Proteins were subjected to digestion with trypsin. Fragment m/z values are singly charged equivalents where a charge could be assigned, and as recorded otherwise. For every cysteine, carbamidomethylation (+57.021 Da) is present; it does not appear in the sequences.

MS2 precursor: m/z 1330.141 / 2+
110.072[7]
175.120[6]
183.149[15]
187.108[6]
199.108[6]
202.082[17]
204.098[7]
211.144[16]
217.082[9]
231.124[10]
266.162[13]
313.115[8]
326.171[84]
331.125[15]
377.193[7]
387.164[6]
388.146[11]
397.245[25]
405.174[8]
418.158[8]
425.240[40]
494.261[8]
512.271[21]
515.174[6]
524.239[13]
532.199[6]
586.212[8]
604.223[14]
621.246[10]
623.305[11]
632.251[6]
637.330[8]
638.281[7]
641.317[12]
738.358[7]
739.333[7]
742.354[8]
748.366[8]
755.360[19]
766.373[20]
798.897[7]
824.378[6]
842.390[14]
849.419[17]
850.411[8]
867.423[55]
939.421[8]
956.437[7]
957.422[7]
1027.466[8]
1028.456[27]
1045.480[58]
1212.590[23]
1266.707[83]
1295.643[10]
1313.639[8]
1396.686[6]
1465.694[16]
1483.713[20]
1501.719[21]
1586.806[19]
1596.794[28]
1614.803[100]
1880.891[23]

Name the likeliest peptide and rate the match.
KHEELETPTFTTSIPIDVSENSNA, confident

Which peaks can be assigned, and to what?
204.098 (y2), 405.174 (y4), 621.246 (y6), 1045.480 (y10), 266.162 (b2), 637.330 (b5), 766.373 (b6), 867.423 (b7), 1212.590 (b10), 1313.639 (b11), 1501.719 (b13), 1614.803 (b14), 387.164 (y4-H2O), 388.146 (y4-NH3), 604.223 (y6-NH3), 1027.466 (y10-H2O), 1028.456 (y10-NH3), 377.193 (b3-H2O), 748.366 (b6-H2O), 1396.686 (b12-H2O), 1483.713 (b13-H2O), 742.354 (b13-H2O^2+), 1596.794 (b14-H2O), 798.897 (b14-H2O^2+), 1586.806 (a14), 183.149 (internal IP-CO), 187.108 (internal VS), 199.108 (internal TP), 202.082 (internal NS), 211.144 (internal IP), 217.082 (internal SE), 313.115 (internal SEN-H2O), 326.171 (internal PID), 331.125 (internal SEN), 418.158 (internal SENS), 425.240 (internal PIDV), 512.271 (internal PIDVS), 641.317 (internal PIDVSE), 110.072 (immonium H)

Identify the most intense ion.
That peak, m/z 1614.803, is b14: the first 14 residues (KHEELETPTFTTSI), charge 1+.

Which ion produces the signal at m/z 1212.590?
The peak at m/z 1212.590 comes from b10, that is, the first 10 residues (KHEELETPTF), charge 1+.

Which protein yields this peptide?
SFRICE_022416 (SFRICE_022416, A0A2H1WFI9, Spodoptera frugiperda), residues 276 to 299; it is shared, with other genes numbering 2.

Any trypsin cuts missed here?
Total missed: 1 (after K1).